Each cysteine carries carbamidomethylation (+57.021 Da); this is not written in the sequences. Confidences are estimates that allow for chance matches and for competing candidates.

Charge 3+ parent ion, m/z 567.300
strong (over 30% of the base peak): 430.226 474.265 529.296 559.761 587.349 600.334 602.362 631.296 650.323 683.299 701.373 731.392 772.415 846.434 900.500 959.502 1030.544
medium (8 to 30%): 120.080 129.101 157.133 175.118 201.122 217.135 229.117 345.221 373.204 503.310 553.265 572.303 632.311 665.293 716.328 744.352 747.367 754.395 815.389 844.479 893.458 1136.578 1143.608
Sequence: LMAEEVAALATAVGPEK, very high, 99%
Modified residues: none | Molecular formula: C74H126N18O25S | Intensity explained: 35% | Backbone bonds with an ion: 8 of 16 | Protein: malate synthase (PPAR00522_LOCUS13351, A0A7S0V1W2) | Protein positions: 508-524 | Measured neutral mass: 1698.878 Da | Order not fixed by the main ion series: L1-A7, P15-K17
Peak annotations:
y8: 772.415
y7: 701.373
y4: 430.226
y6: 600.334
y5: 529.296
b7: 744.352
b8: 815.389
y8-H2O: 754.395
y3: 373.204
y1-H2O: 129.101
a2: 217.135

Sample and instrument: Sample origin: Polytomella sp. SAG 198.80. The sample: strain: SAG 198.80; material: cells; medium: HAP medium with acetate (1 gC/L); time: exponential growth phase. Digestion was done with trypsin. The data come from Q Exactive HF.